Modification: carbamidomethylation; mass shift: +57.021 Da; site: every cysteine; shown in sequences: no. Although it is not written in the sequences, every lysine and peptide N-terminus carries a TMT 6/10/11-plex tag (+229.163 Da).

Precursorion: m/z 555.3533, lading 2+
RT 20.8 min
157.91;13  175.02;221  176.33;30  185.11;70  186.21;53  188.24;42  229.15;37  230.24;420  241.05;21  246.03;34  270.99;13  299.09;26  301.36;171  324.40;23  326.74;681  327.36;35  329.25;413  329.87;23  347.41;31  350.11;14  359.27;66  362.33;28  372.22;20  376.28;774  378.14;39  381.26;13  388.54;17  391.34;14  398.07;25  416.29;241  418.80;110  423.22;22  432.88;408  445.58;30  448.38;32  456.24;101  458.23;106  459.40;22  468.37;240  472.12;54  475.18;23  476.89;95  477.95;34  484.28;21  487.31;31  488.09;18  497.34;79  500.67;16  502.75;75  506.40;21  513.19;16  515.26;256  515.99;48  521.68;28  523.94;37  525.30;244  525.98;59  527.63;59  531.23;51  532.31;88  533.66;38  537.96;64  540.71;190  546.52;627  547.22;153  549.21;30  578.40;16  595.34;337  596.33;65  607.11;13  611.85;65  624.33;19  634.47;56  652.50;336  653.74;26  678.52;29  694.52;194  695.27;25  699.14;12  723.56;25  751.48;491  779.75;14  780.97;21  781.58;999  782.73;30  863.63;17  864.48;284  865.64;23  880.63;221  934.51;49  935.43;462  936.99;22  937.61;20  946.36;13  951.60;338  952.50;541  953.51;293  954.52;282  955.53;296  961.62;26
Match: VSVHVLAR (99%)
Mods: only the fixed ones
Theoretical neutral mass: 1108.6920 Da
Intensity explained: 61%
Precursor neutral mass: 1108.692 Da
Order not fixed by the main ion series: none
Assignments: 175.02 -> y1; 246.03 -> y2; 359.27 -> y3; 458.23 -> y4; 595.34 -> y5; 694.52 -> y6; 781.58 -> y7; 329.25 -> b1; 416.29 -> b2; 515.26 -> b3; 652.50 -> b4; 326.74 -> b4++; 751.48 -> b5; 376.28 -> b5++; 864.48 -> b6; 432.88 -> b6++; 935.43 -> b7; 468.37 -> b7++; 229.15 -> y2-NH3; 497.34 -> b3-H2O; 634.47 -> b4-H2O; 301.36 -> a1; 487.31 -> a3; 546.52 -> p-H2O++; 547.22 -> p-NH3++; 459.40 -> y4 isotope; 596.33 -> y5 isotope; 782.73 -> y7 isotope; 865.64 -> b6 isotope

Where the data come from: The study covers Homo sapiens and Mus musculus. Conditions of this sample: material: sorted blood reticulocytes; method: TMT multiplexed, SPS-MS3 with FAIMS; fraction: BPRP fraction 11. Proteolysis: trypsin. Ion dissociation was performed by CID. Low-resolution MS/MS; allow 0.5 m/z on fragment masses.